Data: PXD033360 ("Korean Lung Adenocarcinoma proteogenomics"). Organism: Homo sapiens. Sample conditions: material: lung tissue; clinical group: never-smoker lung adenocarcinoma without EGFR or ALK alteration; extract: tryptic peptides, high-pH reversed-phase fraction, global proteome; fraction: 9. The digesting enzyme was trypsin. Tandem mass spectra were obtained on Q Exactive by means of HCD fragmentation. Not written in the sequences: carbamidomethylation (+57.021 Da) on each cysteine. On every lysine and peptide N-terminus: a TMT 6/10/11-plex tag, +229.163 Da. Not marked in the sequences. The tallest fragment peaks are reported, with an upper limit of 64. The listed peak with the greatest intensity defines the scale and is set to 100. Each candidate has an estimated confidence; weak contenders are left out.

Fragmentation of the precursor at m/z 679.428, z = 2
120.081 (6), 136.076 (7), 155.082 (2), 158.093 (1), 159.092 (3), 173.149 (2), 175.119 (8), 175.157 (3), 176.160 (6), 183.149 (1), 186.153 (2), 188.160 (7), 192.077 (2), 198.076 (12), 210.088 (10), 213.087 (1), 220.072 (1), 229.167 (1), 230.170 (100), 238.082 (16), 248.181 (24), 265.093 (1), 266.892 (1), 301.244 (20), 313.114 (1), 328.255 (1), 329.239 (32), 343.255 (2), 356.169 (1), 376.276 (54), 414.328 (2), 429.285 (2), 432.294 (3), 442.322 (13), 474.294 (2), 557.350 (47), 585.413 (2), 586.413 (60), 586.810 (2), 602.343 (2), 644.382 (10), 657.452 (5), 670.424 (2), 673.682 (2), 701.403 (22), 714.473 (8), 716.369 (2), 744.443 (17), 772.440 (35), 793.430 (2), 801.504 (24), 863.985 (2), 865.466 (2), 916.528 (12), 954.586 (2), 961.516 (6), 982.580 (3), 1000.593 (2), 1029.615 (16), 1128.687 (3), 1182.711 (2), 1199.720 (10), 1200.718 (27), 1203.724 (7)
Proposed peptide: VLDSGAPIK
Reliability: confident
Lower-ranked matches: none
PTMs: only the fixed ones
Protein match: ATP synthase F(1) complex subunit beta, mitochondrial (ATP5F1B, P06576)
Protein positions: 125-133
Species: Homo sapiens
Order not shown by the fragments: P7-I8
Labelled peaks:
230.170 → cleaved tag
586.413 → y3+
376.276 → y1+
557.350 → b3+
772.440 → b6+
329.239 → b1+
801.504 → y6+
701.403 → b5+
301.244 → a1+
744.443 → a6+
1029.615 → y8+
442.322 → b2+
916.528 → y7+
644.382 → b4+
714.473 → y5+
657.452 → y4+
982.580 → b8+
670.424 → prec-H2O++
954.586 → a8+
414.328 → a2+